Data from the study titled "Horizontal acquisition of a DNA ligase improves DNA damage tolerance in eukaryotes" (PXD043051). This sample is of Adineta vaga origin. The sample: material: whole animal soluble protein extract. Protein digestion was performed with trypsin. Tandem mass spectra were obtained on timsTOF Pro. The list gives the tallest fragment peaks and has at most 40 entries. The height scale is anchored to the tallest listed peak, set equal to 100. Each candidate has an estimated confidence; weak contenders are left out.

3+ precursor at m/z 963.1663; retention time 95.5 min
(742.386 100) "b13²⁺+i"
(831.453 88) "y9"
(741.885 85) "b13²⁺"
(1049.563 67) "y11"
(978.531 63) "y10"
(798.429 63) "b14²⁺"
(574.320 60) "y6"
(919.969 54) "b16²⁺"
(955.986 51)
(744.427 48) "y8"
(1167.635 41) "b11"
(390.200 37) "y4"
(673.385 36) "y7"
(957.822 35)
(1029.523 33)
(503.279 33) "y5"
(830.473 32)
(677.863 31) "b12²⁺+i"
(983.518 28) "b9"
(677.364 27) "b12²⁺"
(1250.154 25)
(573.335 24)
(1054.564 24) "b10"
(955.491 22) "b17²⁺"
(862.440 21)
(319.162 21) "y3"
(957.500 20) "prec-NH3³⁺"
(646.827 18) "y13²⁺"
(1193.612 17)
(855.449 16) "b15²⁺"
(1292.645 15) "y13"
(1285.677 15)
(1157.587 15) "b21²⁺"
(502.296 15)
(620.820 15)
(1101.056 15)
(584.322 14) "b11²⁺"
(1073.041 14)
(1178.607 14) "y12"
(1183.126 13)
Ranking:
1. LANVNKDDIALWEINEAFSAVALAN[Deamidated]GK, good, 95%
Chemical formula: C129H203N33O42
Precursor mass error: +0.3 ppm
Matched intensity: 76%
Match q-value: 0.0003